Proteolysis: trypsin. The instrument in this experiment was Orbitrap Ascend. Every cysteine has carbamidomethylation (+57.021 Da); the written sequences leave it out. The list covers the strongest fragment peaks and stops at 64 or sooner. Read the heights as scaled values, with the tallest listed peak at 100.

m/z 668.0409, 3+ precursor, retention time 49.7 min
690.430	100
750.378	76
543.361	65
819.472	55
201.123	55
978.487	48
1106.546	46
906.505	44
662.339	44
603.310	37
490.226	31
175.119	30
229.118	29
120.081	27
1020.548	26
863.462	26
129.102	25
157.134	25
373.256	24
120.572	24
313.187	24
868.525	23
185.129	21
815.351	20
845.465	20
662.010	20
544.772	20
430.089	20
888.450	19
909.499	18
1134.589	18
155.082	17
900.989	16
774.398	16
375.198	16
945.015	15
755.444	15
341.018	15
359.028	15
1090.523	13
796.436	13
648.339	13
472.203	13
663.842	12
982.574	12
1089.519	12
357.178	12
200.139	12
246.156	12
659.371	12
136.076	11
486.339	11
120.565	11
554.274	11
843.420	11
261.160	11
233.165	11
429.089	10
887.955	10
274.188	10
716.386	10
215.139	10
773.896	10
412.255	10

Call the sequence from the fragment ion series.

The neutral mass calculated from the precursor m/z 668.0409 and charge 3+ is 2001.101 Da.

y ladder as read from the C-terminus, with water plus a proton (19.018) as the base:
y1 175.119: +156.101 = R
y2 274.188: +99.069 = V
y3 373.256: +99.068 = V
y4 486.339: +113.083 = L/I
y5 543.361: +57.022 = G
y6 690.430: +147.069 = F
y7 819.472: +129.042 = E
y8 906.505: +87.033 = S
y9 1020.548: +114.043 = N
y10 1134.589: +114.041 = N
From the last y ion to the intact peptide (MH+): 867.52 = an unassigned stretch

b ions read from the N-terminal end; the starting point is a proton (1.007):
b2 185.129: +184.122 = perhaps A + L/I (order unknown)
b3 313.187: +128.058 = Q
b4 412.255: +99.068 = V
b 755.444: +343.189 = an unassigned stretch
b 868.525: +113.081 = L/I
b 982.574: +114.049 = N

Combined: <gap 184.122>QV<gap 343.189>LNNSEFGLVVR. These steps give only the mass of each gap. Leu and Ile weigh the same, so both are written L.

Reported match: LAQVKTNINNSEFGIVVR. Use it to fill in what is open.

LA weighs 184.121, for the gap of 184.122.
KTN weighs 343.186, for the gap of 343.189.
Peptide mass: 2001.101 Da (calculated).

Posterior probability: 0.99
Peak identities:
mz,ion
690.430,y6
750.378,b14-NH3++
543.361,y5
819.472,y7
906.505,y8
175.119,y1
120.081,immonium F
1020.548,y9
157.134,a2
373.256,y3
313.187,b3
868.525,b8
185.129,b2
845.465,y15++
909.499,y16++
1134.589,y10
900.989,y16-NH3++
945.015,y17++
755.444,b7
648.339,b12-NH3++
982.574,b9
486.339,y4
274.188,y2
412.255,b4